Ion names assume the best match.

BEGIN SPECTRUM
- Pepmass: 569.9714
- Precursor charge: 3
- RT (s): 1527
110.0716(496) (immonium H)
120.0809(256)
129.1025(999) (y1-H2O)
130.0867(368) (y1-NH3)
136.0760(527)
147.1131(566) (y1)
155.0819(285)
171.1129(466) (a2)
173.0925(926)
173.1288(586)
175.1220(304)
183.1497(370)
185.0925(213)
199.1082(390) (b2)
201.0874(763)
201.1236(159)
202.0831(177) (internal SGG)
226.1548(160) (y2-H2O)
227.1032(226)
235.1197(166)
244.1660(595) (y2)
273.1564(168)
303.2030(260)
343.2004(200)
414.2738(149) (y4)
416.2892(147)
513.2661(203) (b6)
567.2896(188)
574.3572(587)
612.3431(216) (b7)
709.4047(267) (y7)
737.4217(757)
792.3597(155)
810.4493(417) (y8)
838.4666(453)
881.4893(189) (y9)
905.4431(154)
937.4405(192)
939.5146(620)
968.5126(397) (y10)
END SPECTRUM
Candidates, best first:
1) TPISGGVQSATSAHGLPK, 99%
PTMs: none
Calculated monoisotopic mass: 1706.8951 Da
Share of listed intensity explained: 41%
Bond coverage: 10 of 17
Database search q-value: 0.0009
Observed mass: 1706.892 Da

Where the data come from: The digest was prepared with trypsin. Precursors were fragmented using HCD.